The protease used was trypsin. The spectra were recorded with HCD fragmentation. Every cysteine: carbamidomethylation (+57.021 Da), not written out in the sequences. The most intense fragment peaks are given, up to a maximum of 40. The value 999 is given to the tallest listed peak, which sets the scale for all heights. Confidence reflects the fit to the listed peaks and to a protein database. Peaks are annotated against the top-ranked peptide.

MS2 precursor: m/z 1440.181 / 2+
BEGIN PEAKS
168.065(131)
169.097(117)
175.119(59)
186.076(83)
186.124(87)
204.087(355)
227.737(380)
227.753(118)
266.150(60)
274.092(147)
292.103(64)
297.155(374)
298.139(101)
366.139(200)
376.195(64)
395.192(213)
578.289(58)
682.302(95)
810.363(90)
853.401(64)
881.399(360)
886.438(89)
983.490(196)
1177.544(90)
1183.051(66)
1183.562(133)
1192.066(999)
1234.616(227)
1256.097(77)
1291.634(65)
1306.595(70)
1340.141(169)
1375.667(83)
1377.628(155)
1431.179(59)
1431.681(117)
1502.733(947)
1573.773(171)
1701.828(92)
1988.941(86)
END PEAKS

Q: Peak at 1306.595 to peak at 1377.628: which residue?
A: Here the gap is 71.033, a match for alanine (A) with its residue mass of 71.037.

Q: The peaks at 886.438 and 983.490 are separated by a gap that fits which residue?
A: The interval measures 97.052 and matches proline (P), residue mass 97.053.

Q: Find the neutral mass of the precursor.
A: 2878.347 Da, calculated as (m/z − 1.00728) × 2.

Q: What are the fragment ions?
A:
ion	m/z
y1	175.119
y3	376.195
y5	578.289
y8	886.438
y9	983.490
y12	1234.616
y13	1291.634
y16	1502.733
y17	1573.773
y19	1701.828
y22	1988.941
y26 2+	1192.066
y27 2+	1256.097
y29 2+	1340.141
y30 2+	1375.667
b3	298.139
b14	1306.595
b15	1377.628
y26-H2O 2+	1183.051
y26-NH3 2+	1183.562
precursor-H2O 2+	1431.179
internal-AP	169.097
internal-PPA	266.150
internal-PAQ	297.155
internal-PPAE	395.192
precursor-H2O 2+ isotope	1431.681

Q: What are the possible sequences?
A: {"[Acetyl]-SAPAQPPAEGTEGAAPGGGPPGPPPNTTSNR": "high"}